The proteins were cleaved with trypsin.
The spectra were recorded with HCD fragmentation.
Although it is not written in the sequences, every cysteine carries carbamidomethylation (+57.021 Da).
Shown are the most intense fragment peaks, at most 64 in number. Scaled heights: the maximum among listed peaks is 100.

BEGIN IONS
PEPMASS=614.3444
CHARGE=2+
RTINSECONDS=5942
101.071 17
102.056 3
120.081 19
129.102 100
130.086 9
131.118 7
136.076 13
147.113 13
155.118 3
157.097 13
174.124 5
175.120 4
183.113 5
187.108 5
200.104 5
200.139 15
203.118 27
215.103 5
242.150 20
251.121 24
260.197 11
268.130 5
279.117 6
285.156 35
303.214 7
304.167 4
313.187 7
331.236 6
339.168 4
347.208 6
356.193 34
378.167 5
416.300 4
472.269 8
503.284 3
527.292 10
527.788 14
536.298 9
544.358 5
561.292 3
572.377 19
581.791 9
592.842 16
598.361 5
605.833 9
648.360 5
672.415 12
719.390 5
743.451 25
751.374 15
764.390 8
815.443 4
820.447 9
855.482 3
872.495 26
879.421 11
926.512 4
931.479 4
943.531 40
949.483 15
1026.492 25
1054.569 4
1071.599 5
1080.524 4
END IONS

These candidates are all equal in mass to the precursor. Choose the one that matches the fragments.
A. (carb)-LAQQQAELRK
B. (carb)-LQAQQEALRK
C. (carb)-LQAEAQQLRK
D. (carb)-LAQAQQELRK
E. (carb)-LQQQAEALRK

The answer is C, (carb)-LQAEAQQLRK.

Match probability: 0.99
Fragment annotation: 101.071 [immonium Q] | 102.056 [immonium E] | 129.102 [a1+] | 130.086 [y1-NH3+] | 147.113 [y1+] | 157.097 [b1+] | 200.104 [QA internal] | 242.150 [QL internal] | 268.130 [b2-NH3+] | 285.156 [b2+] | 303.214 [y2+] | 339.168 [b3-NH3+] | 356.193 [b3+] | 416.300 [y3+] | 472.269 [y8++] | 527.292 [y9-H2O++] | 527.788 [y9-NH3++] | 536.298 [y9++] | 544.358 [y4+] | 605.833 [precursor-NH3++] | 672.415 [y5+] | 743.451 [y6+] | 872.495 [y7+] | 926.512 [y8-NH3+] | 943.531 [y8+] | 1054.569 [y9-NH3+] | 1071.599 [y9+]